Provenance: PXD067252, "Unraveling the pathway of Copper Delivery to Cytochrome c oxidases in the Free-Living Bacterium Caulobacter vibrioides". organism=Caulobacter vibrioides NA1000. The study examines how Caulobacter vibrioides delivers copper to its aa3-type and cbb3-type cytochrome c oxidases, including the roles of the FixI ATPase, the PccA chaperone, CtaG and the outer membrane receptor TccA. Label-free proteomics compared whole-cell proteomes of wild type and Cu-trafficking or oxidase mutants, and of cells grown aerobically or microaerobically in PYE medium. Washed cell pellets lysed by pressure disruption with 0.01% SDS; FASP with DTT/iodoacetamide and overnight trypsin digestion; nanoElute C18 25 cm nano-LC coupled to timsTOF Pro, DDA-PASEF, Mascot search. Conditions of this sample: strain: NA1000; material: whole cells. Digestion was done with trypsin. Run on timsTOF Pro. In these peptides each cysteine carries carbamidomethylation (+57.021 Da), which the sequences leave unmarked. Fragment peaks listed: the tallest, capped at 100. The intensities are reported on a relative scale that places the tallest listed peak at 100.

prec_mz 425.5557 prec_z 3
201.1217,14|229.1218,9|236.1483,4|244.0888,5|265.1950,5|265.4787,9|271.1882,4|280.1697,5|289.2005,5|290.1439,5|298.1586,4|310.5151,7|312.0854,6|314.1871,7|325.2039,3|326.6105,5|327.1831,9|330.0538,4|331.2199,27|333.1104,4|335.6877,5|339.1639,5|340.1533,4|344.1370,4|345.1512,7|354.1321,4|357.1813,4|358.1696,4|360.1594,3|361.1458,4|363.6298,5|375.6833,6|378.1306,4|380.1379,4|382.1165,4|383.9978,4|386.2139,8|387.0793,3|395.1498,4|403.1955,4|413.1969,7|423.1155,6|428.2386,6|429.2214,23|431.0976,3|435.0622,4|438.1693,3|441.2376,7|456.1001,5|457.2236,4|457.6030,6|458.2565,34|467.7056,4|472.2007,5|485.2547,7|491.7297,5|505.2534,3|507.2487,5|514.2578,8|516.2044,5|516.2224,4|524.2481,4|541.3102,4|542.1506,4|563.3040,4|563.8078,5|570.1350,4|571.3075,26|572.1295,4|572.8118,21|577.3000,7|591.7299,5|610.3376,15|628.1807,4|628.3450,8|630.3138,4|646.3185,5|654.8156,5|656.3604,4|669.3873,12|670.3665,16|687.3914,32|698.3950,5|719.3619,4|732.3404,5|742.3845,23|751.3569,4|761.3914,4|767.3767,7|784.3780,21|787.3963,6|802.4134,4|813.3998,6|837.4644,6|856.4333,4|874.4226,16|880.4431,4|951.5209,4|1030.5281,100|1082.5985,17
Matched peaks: 331.22 = y2 +RR, 280.17 = y4++ +ID, 687.39 = y5 +Q, 802.41 = y6 +D, 458.26 = y7++ +L, 1030.53 = y8 +D, 360.16 = b3 +MID, 428.24 = y3-H2O, 429.22 = y3-NH3, 670.37 = y5-NH3, 335.69 = y5-NH3++, 563.30 = y9-H2O++, 563.81 = y9-H2O++ M+1
Likeliest peptide: MIDLDQIDRR
Reliability: very strong
Competing matches: nothing close
Mods: none | Elemental formula: C52H91N17O18S | Intensity explained: 32% | Backbone bonds with an ion: 6 of 9 | Protein match: AsnC-family transcriptional regulator (CCNA_00432, A0A0H3C5E2) | Protein positions: 10-19